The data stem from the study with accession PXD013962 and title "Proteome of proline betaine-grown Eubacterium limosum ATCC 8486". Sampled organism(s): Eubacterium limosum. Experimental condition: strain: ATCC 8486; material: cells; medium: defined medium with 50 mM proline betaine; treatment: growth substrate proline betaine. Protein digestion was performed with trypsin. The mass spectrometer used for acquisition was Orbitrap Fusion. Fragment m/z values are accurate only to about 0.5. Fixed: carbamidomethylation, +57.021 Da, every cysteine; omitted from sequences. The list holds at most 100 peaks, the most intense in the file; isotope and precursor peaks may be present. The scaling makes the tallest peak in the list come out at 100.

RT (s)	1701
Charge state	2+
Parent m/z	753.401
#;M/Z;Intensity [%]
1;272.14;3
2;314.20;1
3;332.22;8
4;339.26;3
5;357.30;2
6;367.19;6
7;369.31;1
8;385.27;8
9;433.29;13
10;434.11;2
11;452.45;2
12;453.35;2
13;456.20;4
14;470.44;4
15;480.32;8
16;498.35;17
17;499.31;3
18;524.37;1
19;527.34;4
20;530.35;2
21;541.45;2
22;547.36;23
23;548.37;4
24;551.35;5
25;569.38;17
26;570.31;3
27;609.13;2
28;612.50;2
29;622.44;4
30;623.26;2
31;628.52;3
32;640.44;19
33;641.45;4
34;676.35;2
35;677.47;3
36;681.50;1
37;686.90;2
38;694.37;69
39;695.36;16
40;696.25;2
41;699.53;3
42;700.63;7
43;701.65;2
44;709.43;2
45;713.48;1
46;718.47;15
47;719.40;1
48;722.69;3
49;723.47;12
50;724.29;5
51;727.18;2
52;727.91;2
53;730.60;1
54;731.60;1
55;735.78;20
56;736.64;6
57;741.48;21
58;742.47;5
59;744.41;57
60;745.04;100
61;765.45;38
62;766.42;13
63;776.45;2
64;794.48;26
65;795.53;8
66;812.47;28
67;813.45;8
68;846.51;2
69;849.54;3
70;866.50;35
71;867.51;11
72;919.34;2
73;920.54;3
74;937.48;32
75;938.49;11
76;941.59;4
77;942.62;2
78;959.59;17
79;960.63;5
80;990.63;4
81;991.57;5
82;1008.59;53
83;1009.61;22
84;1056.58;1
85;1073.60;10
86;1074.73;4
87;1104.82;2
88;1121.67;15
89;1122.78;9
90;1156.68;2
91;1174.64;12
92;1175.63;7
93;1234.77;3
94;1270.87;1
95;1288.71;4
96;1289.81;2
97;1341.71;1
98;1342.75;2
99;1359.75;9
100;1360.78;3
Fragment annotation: 332.22 -> y3 +NAK | 433.29 -> y4 +T | 547.36 -> y5 +N | 694.37 -> y6 +F | 765.45 -> y7 +A | 866.50 -> y8 +T | 937.48 -> y9 +A | 1008.59 -> y10 +A | 1121.67 -> y11 +I | 1234.77 -> y12 +L | 272.14 -> b3 +EAA | 385.27 -> b4 +L | 498.35 -> b5 +I | 569.38 -> b6 +A | 640.44 -> b7 +A | 741.48 -> b8 +T | 812.47 -> b9 +A | 959.59 -> b10 +F | 1073.60 -> b11 +N | 1174.64 -> b12 +T | 1359.75 -> b14 +NA | 530.35 -> y5-NH3 | 676.35 -> y6-H2O | 677.47 -> y6-NH3 | 849.54 -> y8-NH3 | 920.54 -> y9-NH3 | 990.63 -> y10-H2O | 991.57 -> y10-NH3 | 367.19 -> b4-H2O | 480.32 -> b5-H2O | 551.35 -> b6-H2O | 622.44 -> b7-H2O | 723.47 -> b8-H2O | 794.48 -> b9-H2O | 941.59 -> b10-H2O | 1156.68 -> b12-H2O | 1342.75 -> b14-NH3 | 470.44 -> a5 | 541.45 -> a6 | 744.41 -> prec-H2O++ | 434.11 -> y4 iso1 | 499.31 -> b5 iso1 | 548.37 -> y5 iso1 | 570.31 -> b6 iso1 | 623.26 -> b7-H2O iso1 | 641.45 -> b7 iso1 | 695.36 -> y6 iso1 | 724.29 -> b8-H2O iso1 | 742.47 -> b8 iso1 | 766.42 -> y7 iso1 | 795.53 -> b9-H2O iso1 | 813.45 -> b9 iso1 | 867.51 -> y8 iso1 | 938.49 -> y9 iso1 | 942.62 -> b10-H2O iso1 | 960.63 -> b10 iso1 | 1009.61 -> y10 iso1 | 1074.73 -> b11 iso1 | 1122.78 -> y11 iso1 | 1175.63 -> b12 iso1 | 1360.78 -> b14 iso1
Sequence: EAALIAATAFNTNAK
Conf.: secure
Formula: C66H108N18O22; Monoisotopic mass: 1504.7886 Da; Intensity explained: 78%; From protein: CRISPR-associated protein (B2M23_03890, A0AAC9QSA5); Species: Eubacterium limosum; Neutral mass: 1504.787 Da